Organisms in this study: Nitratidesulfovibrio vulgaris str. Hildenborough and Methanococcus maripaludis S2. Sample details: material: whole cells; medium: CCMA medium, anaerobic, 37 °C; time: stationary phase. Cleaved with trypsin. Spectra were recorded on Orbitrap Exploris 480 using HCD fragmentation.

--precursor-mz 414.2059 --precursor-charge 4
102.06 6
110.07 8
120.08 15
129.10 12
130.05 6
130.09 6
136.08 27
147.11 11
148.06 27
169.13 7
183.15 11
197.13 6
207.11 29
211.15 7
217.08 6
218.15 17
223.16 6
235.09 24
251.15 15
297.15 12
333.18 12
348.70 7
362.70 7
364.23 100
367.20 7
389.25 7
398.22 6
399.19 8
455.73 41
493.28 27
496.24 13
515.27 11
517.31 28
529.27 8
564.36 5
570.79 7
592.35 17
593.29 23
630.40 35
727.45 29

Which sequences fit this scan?
LYRPGHADFTYDAK
Probability correct: 90%

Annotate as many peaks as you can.
147.11 -> y1, 218.15 -> y2, 333.18 -> y3, 496.24 -> y4, 362.70 -> b6(2+), 398.22 -> b7(2+), 455.73 -> b8(2+), 529.27 -> b9(2+), 129.10 -> y1-18, 130.09 -> y1-17, 570.79 -> b10-18(2+), 110.07 -> Imm-H, 120.08 -> Imm-F, 136.08 -> Imm-Y
Looks chimeric with: VPLQTLR [z=2] - 197.13 -> b2, 389.25 -> y3, 517.31 -> y4, 630.40 -> y5, 727.45 -> y6